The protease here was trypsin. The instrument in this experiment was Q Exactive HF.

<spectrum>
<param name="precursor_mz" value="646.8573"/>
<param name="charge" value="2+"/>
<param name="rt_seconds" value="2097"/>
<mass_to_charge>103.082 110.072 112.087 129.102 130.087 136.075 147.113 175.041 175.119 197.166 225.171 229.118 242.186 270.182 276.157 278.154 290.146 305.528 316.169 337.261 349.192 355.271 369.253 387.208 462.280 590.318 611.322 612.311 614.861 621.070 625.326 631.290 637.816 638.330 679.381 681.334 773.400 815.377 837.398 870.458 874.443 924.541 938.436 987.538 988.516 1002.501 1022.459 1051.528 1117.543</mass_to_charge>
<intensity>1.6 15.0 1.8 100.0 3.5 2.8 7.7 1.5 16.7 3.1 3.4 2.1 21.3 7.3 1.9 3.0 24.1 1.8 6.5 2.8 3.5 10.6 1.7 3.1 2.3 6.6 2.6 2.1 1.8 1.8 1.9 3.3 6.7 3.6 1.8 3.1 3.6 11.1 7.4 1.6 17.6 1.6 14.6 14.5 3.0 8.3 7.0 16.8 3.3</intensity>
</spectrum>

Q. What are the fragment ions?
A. 147.11 y1 +K; 278.15 y2 +M; 349.19 y3 +A; 462.28 y4 +L; 837.40 y8; 938.44 y9 +T; 1051.53 y10 +I; 590.32 y11 2+ +K; 242.19 b2 +LK; 355.27 b3 +I; 129.10 y1-H2O; 130.09 y1-NH3; 773.40 y8-CH4SO; 874.44 y9-CH4SO; 337.26 b3-H2O; 614.86 prec-CH4SO 2+; 316.17 LAM internal

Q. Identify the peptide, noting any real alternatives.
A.
1. LKITGNM[+15.9949]GLAMK - confident

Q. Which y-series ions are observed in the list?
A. y1, y2, y3, y4, y8, y9, y10 and y11.